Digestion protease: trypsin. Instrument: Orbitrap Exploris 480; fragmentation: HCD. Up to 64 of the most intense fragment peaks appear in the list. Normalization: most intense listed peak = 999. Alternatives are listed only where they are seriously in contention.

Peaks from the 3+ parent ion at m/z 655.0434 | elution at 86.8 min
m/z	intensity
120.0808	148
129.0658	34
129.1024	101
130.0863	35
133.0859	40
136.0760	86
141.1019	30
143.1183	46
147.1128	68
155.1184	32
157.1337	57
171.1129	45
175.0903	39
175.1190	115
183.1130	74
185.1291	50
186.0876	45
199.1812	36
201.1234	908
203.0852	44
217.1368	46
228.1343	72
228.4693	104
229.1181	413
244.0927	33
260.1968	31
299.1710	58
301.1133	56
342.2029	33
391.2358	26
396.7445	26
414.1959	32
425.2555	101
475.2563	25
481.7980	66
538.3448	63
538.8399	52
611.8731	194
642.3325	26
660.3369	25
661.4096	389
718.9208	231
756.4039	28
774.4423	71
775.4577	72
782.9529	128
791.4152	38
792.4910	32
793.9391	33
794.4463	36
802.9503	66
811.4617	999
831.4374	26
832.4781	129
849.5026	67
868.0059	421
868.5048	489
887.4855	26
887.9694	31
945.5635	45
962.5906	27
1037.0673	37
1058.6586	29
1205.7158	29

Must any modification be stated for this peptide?
No.

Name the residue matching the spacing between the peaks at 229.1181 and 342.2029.
A residue mass of 113.0841, that of leucine or isoleucine (L/I), matches the observed gap of 113.0848.

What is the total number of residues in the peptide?
The peptide has 18 residues.

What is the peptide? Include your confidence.
DLLGQDVFLIGPPGPLRR
Confidence in the match: very high
Not ruled out: none in contention

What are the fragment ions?
y15++ 811.4617; a2 201.1234; y16++ 13C 868.5048; y16++ 868.0059; b2 229.1181; y12++ 661.4096; y13++ 718.9208; y11++ 611.8731; immonium F 120.0808; y8-NH3 832.4781; y14++ 782.9529; y1 175.1190; y8++ 425.2555; y7-NH3 775.4577; y14-NH3++ 774.4423; y8 849.5026; y15-NH3++ 802.9503; y9++ 481.7980; y10++ 538.3448; int. LGQ 299.1710; int. GQD 301.1133; int. LG-CO 143.1183; int. LG 171.1129; int. GQ 186.0876; y9-NH3 945.5635; int. QD 244.0927; b3 342.2029; int. LGQD 414.1959; y7 792.4910; y11-NH3 1205.7158; y10-NH3 1058.6586; y9 962.5906; y7++ 396.7445; int. DVFL 475.2563

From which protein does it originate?
von Willebrand factor A domain-containing protein 8 (VWA8, A3KMH1), residues 100 to 117.

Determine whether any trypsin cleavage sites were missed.
Number missed: 1, directly after R17.